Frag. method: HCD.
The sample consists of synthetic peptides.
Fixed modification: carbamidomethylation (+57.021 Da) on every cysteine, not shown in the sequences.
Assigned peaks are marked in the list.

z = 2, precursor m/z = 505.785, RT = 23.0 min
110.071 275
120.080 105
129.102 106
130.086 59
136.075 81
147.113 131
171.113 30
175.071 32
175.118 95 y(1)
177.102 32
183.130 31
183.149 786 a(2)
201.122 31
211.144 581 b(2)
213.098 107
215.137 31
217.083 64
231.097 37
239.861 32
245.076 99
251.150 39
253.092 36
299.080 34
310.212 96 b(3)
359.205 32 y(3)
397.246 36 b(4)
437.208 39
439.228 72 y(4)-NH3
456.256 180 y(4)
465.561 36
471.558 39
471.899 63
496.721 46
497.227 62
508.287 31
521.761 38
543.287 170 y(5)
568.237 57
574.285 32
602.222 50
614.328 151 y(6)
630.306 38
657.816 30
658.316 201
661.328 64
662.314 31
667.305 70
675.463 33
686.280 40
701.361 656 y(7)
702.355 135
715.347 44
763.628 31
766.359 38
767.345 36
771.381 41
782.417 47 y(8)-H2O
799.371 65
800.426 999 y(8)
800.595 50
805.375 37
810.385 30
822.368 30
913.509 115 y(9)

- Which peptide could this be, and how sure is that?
  PIVSASPPSR
How sure: very strong, 99%

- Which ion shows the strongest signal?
  The peak at m/z 800.426 is the ion y(8), which here means the last 8 residues (VSASPPSR), charge 1+.

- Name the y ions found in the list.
  y1, y3, y4, y5, y6, y7, y8 and y9.